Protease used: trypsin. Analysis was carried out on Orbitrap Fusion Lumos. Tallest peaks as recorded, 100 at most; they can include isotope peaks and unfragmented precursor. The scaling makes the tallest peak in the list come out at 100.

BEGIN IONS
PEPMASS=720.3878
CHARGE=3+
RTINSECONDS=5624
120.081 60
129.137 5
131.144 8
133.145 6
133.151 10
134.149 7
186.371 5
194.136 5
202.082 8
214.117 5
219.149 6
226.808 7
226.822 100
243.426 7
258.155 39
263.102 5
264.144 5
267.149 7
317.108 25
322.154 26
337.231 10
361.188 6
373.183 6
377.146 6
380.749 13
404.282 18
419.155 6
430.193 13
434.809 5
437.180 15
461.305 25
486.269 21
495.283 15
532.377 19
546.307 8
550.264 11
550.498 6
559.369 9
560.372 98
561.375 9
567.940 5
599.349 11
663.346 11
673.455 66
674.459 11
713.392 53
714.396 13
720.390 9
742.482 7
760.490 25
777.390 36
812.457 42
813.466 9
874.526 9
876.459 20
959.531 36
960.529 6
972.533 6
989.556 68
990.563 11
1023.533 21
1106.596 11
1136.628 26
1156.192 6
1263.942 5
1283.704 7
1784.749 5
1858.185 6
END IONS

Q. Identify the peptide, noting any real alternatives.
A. [+304.2071]-VGVLSNDFFVNLLDM[+15.9949]R (99%)

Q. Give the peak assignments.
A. y(2) (322.154) | y(3) (437.180) | y(4) (550.264) | y(5) (663.346) | y(6) (777.390) | y(7) (876.459) | y(8) (1023.533) | b(1) (404.282) | b(2) (461.305) | b(3) (560.372) | b(4) (673.455) | b(5) (760.490) | b(6) (874.526) | b(7) (989.556) | b(8) (1136.628) | b(9) (1283.704) | y(2)-CH4SO (258.155) | y(3)-CH4SO (373.183) | y(4)-CH4SO (486.269) | y(5)-CH4SO (599.349) | y(6)-CH4SO (713.392) | y(7)-CH4SO (812.457) | y(8)-CH4SO (959.531) | y(9)-CH4SO (1106.596) | b(5)-H2O (742.482) | b(7)-NH3 (972.533) | a(3) (532.377) | precursor+++ (720.390) | internal-SN (202.082) | internal-VN (214.117) | internal-DF (263.102) | internal-SND (317.108) | internal-FVN (361.188) | internal-NDF (377.146) | internal-LSND (430.193) | imm(F) (120.081) | reporter (129.137) | reporter (131.144) | reporter (133.145) | reporter (133.151) | reporter (134.149) | b(3) M+1 (561.375) | b(4) M+1 (674.459) | y(6)-CH4SO M+1 (714.396) | y(7)-CH4SO M+1 (813.466) | y(8)-CH4SO M+1 (960.529) | b(7) M+1 (990.563)

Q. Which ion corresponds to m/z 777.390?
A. Identity of m/z 777.390: y(6) - the last 6 residues (NLLDMR), charge 1+.

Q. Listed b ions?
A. b1, b2, b3, b4, b5, b6, b7, b8 and b9.